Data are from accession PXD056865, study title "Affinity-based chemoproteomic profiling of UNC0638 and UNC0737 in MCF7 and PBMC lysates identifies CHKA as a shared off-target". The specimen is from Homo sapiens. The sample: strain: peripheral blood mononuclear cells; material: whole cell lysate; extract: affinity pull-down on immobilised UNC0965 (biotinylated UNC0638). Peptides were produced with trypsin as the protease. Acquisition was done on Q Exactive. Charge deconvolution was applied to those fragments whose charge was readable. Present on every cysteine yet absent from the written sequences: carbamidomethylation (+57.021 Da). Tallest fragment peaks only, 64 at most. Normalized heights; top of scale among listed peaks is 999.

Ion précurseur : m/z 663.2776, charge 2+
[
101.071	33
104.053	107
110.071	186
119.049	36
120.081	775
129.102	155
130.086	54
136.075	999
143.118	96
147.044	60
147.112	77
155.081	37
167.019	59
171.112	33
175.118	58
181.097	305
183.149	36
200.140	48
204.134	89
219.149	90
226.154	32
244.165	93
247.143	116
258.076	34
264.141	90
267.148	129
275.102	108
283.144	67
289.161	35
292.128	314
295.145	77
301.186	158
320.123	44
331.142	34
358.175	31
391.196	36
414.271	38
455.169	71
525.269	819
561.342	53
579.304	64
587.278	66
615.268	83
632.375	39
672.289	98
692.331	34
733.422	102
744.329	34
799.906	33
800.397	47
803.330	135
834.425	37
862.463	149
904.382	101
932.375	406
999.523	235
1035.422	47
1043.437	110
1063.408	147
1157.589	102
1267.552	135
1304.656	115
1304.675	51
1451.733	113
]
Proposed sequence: MAQFHGMEMPF (prob. 65%)
Fragment ions: 331.142 is b3, 615.268 is b5, 672.289 is b6, 803.330 is b7, 932.375 is b8, 1063.408 is b9, 904.382 is a8, 1035.422 is a9, 455.169 is int(HGME), 101.071 is Imm-Q, 104.053 is Imm-M, 110.071 is Imm-H, 120.081 is Imm-F